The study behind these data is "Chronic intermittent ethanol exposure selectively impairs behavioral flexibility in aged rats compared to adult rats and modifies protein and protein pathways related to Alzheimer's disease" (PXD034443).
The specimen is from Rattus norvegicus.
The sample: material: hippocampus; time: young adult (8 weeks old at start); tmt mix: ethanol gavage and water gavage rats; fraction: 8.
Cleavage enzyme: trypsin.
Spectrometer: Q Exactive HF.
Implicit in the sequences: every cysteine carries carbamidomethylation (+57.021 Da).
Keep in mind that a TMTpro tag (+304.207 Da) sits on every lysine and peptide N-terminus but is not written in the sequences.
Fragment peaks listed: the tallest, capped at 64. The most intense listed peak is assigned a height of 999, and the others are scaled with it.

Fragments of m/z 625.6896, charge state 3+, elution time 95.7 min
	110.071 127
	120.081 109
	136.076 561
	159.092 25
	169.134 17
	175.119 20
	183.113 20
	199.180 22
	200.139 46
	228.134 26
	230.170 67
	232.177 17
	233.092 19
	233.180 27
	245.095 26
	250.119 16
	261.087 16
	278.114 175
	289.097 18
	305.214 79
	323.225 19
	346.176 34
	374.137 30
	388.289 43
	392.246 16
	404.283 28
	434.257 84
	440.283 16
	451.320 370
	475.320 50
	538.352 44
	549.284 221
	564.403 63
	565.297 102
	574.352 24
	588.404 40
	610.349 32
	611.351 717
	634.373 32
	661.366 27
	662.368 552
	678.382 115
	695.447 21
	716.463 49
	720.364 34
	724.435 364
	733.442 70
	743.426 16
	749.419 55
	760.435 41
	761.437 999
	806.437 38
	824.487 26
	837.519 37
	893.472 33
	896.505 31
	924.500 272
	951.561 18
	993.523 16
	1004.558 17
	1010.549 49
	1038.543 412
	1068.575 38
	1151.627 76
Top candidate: EDLVYNIICK (0.99)
Theoretical neutral mass: 1874.0469 Da | Matched intensity: 77% | Backbone bonds with an ion: 9 of 9 | Measured neutral mass: 1874.047 Da | Order taken from the database: none
Ions assigned:
	110.071 127 <unknown>
	120.081 109 <unknown>
	136.076 561 <imm(Y)>
	159.092 25 <unknown>
	169.134 17 <unknown>
	175.119 20 <unknown>
	183.113 20 <unknown>
	199.180 22 <unknown>
	200.139 46 <int NI-CO>
	228.134 26 <int NI>
	230.170 67 <unknown>
	232.177 17 <unknown>
	233.092 19 <unknown>
	233.180 27 <unknown>
	245.095 26 <unknown>
	250.119 16 <int YN-CO>
	261.087 16 <unknown>
	278.114 175 <int YN>
	289.097 18 <unknown>
	305.214 79 <whole tag>
	323.225 19 <unknown>
	346.176 34 <unknown>
	374.137 30 <unknown>
	388.289 43 <unknown>
	392.246 16 <unknown>
	404.283 28 <unknown>
	434.257 84 <b1>
	440.283 16 <unknown>
	451.320 370 <y1>
	475.320 50 <unknown>
	538.352 44 <unknown>
	549.284 221 <b2>
	564.403 63 <unknown>
	565.297 102 <unknown>
	574.352 24 <unknown>
	588.404 40 <unknown>
	610.349 32 <unknown>
	611.351 717 <y2>
	634.373 32 <a3>
	661.366 27 <unknown>
	662.368 552 <b3>
	678.382 115 <unknown>
	695.447 21 <unknown>
	716.463 49 <unknown>
	720.364 34 <unknown>
	724.435 364 <y3>
	733.442 70 <a4>
	743.426 16 <b4-H2O>
	749.419 55 <unknown>
	760.435 41 <unknown>
	761.437 999 <b4>
	806.437 38 <unknown>
	824.487 26 <unknown>
	837.519 37 <y4>
	893.472 33 <unknown>
	896.505 31 <a5>
	924.500 272 <b5>
	951.561 18 <y5>
	993.523 16 <unknown>
	1004.558 17 <unknown>
	1010.549 49 <a6>
	1038.543 412 <b6>
	1068.575 38 <unknown>
	1151.627 76 <b7>